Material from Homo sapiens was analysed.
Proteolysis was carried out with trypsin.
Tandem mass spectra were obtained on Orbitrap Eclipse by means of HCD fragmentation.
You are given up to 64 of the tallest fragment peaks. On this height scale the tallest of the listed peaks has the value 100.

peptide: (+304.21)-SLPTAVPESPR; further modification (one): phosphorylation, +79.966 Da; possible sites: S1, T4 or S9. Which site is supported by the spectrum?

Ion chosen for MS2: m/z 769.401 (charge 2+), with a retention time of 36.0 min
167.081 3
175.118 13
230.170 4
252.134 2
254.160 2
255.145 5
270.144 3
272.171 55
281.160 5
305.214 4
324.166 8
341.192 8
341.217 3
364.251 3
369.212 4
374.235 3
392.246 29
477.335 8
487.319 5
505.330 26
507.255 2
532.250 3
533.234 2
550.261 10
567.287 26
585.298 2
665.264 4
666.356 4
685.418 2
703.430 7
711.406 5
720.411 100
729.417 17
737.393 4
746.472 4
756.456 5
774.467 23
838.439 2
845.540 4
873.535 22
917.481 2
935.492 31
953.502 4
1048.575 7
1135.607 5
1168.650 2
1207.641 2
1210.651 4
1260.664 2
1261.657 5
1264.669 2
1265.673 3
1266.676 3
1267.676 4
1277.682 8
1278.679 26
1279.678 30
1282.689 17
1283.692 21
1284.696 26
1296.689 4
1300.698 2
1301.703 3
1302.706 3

S9, not T4, is consistent with b4 at 703.430, b5 at 774.467 and b6 at 873.535. S9 accounts for b1 at 392.246, b2 at 505.330 and b5 at 774.467, which S1 cannot do. The modified site is S9, giving (+304.21)-SLPTAVPES(+79.97)PR.

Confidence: firm, 99%
Ion assignments:
175.118  y1
272.171  y2
665.264  y5
392.246  b1
505.330  b2
703.430  b4
774.467  b5
873.535  b6
254.160  y2-H2O
255.145  y2-NH3
341.192  y3-H3PO4
567.287  y5-H3PO4
666.356  y6-H3PO4
737.393  y7-H3PO4
838.439  y8-H3PO4
935.492  y9-H3PO4
1048.575  y10-H3PO4
487.319  b2-H2O
685.418  b4-H2O
756.456  b5-H2O
1168.650  b9-H3PO4
364.251  a1
477.335  a2
746.472  a5
845.540  a6
720.411  prec-H3PO4²⁺
252.134  internal-PTA-H2O
270.144  internal-PTA
369.212  internal-PTAV
305.214  whole tag